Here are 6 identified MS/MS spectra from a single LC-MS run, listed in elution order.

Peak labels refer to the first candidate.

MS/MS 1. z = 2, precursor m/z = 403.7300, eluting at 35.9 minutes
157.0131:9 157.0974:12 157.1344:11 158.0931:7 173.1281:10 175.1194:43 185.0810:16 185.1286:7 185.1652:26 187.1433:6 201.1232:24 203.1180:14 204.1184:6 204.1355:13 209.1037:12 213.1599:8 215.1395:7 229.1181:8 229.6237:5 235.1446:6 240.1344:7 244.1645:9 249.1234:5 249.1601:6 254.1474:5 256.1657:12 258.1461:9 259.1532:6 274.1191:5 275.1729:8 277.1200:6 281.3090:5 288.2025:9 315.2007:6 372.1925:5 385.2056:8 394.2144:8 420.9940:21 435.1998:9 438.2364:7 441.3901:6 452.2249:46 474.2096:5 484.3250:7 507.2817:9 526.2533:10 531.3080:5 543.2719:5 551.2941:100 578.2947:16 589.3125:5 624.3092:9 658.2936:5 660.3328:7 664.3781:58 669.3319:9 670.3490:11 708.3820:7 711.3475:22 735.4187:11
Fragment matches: 175.1194: y1, 452.2249: y3, 551.2941: y4, 664.3781: y5, 735.4187: y6, 256.1657: b3, 158.0931: y1-NH3, 435.1998: y3-NH3
Peptide matches: {"AAIVNYR": "secure"}
Intensity explained: 38%; Cleavages seen: 5 of 6; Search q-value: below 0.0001; Stretches of unproven order: N5-Y6

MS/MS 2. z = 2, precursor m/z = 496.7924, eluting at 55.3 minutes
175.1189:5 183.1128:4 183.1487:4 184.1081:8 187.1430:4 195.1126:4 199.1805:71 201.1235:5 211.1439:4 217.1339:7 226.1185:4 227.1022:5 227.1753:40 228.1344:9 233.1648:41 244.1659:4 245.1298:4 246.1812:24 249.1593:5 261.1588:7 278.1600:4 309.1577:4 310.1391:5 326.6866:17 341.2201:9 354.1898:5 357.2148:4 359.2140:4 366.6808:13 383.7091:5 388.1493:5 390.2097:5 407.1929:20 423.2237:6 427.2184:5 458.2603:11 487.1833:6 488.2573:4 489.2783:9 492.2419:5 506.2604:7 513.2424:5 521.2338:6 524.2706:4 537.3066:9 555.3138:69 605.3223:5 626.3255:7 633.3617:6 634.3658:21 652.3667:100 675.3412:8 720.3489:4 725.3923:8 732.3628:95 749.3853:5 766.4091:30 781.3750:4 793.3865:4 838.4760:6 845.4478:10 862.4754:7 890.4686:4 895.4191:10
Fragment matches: 246.1812: y2, 458.2603: y4, 555.3138: y5, 278.1600: y5++, 652.3667: y6, 326.6866: y6++, 766.4091: y7, 383.7091: y7++, 227.1753: b2, 341.2201: b3, 537.3066: y5-H2O, 749.3853: y7-NH3, 199.1805: a2, 195.1126: internal PP, 228.1344: internal LN, 309.1577: internal NPP, 310.1391: internal PPD, 407.1929: internal PPPD, 506.2604: internal PPPDV
Peptide matches: {"LLNPPPDVK": "secure"}
Intensity explained: 53%; Cleavages seen: 5 of 8; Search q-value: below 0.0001; Stretches of unproven order: P6-D7, V8-K9
Likely interfering peptide: FLGGEVSGAR (2+), giving 175.1189: y1, 261.1588: b2, 390.2097: y4, 489.2783: y5, 675.3412: y7, 732.3628: y8, 845.4478: y9

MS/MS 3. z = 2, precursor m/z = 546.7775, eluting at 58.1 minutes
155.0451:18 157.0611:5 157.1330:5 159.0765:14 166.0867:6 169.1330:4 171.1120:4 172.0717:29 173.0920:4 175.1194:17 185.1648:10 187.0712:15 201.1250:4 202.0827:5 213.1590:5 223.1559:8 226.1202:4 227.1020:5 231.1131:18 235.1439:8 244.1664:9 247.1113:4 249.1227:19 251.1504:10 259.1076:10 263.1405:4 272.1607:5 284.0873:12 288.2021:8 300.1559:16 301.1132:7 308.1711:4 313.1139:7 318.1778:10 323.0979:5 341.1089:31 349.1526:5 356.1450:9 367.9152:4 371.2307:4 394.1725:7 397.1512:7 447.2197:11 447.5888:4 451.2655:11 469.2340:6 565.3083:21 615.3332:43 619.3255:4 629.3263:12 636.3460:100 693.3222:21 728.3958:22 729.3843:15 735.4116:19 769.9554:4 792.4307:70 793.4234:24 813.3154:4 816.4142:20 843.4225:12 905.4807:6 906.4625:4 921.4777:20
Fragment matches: 175.1194: y1, 288.2021: y2, 451.2655: y3, 565.3083: y4, 636.3460: y5, 735.4116: y6, 792.4307: y7, 921.4777: y8, 172.0717: b2, 301.1132: b3, 619.3255: y5-NH3, 155.0451: b2-NH3, 284.0873: b3-NH3, 341.1089: b4-NH3, 159.0765: internal EG-CO, 171.1120: internal VA, 187.0712: internal EG, 349.1526: internal ANY
Peptide matches: {"GNEGVANYIR": "secure"}
Intensity explained: 48%; Cleavages seen: 8 of 9; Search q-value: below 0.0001; Stretches of unproven order: G1-N2

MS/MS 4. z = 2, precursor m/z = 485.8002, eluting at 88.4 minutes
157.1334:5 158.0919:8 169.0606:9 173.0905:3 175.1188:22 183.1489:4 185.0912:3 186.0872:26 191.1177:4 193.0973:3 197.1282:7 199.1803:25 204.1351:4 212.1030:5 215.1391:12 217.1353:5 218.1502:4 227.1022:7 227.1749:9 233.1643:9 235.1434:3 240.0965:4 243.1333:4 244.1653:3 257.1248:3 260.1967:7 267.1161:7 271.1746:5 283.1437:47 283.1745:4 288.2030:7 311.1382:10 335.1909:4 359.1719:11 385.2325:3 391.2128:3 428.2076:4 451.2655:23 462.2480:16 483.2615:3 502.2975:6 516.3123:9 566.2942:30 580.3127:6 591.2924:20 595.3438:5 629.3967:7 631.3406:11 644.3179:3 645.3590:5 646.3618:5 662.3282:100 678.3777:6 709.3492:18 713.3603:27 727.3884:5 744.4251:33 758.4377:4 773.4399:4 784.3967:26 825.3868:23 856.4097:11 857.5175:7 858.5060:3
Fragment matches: 204.1351: y2, 502.2975: y5, 631.3406: y6, 744.4251: y7, 857.5175: y8, 227.1749: b2, 199.1803: a2
Peptide matches: {"ILLENALGK": "probable"}
Intensity explained: 13%; Cleavages seen: 5 of 8; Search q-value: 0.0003; Stretches of unproven order: N5-L7, G8-K9
Likely interfering peptide: ANAFDYLR (2+), giving 175.1188: y1, 186.0872: b2, 257.1248: b3, 288.2030: y2, 451.2655: y3, 566.2942: y4, 713.3603: y5, 784.3967: y6

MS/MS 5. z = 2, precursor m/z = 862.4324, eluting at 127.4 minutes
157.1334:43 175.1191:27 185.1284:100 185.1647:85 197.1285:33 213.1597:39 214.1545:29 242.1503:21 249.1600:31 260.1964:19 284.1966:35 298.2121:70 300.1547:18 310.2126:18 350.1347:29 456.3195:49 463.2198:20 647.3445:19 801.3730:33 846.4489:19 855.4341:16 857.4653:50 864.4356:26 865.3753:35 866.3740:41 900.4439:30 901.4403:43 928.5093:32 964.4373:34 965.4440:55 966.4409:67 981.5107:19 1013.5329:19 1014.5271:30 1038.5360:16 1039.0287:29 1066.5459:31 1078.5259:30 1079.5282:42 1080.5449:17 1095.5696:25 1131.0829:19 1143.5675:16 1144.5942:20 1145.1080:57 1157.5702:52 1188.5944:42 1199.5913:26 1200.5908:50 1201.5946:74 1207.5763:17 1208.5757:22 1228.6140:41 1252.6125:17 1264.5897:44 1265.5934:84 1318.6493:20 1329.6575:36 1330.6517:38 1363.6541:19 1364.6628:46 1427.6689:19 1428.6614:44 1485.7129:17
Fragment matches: 175.1191: y1, 865.3753: y7, 964.4373: y8, 185.1284: b2, 298.2121: b3, 647.3445: b6, 801.3730: y7-CH4SO, 900.4439: y8-CH4SO, 1013.5329: y9-CH4SO, 1199.5913: y11-CH4SO, 157.1334: a2
Peptide matches: {"ALLYGEIVDEEVAM(+15.99)R": "probable"}
Intensity explained: 19%; Cleavages seen: 6 of 14; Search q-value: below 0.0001; Stretches of unproven order: A1-L2, Y4-E6, D9-M14

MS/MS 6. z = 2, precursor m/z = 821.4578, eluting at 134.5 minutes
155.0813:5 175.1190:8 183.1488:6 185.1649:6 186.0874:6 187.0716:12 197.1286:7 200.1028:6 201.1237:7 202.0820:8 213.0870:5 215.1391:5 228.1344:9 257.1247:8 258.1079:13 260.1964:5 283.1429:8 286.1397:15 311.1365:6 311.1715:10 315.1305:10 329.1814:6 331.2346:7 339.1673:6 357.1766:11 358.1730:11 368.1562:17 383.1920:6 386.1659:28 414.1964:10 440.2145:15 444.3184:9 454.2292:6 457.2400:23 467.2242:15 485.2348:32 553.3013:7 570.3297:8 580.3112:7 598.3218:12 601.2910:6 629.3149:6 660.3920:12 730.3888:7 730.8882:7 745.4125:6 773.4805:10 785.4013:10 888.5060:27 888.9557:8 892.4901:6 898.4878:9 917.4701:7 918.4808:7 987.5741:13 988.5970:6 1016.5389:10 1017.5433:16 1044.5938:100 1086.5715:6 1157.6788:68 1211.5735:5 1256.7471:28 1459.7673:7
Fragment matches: 260.1964: y2, 331.2346: y3, 444.3184: y4, 660.3920: y6, 773.4805: y7, 888.5060: y8, 987.5741: y9, 1044.5938: y10, 1157.6788: y11, 1256.7471: y12, 200.1028: b3, 257.1247: b4, 386.1659: b5, 485.2348: b6, 598.3218: b7, 368.1562: b5-H2O, 467.2242: b6-H2O, 580.3112: b7-H2O, 358.1730: a5, 457.2400: a6, 186.0874: internal GAG, 187.0716: internal GE, 201.1237: internal IS, 258.1079: internal AGE, 286.1397: internal GEV, 315.1305: internal GAGE, 357.1766: internal AGEV
Peptide matches: {"AGAGEVIGVDISELALK": "secure"}
Intensity explained: 65%; Cleavages seen: 12 of 16; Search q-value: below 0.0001; Stretches of unproven order: A1-A3, S12-E13, L16-K17

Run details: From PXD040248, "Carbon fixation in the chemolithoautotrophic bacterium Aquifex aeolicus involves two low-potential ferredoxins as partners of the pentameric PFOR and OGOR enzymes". The sample under study is from Aquifex aeolicus. Peptides were generated by digestion with trypsin. Data were collected with HCD fragmentation on Q Exactive.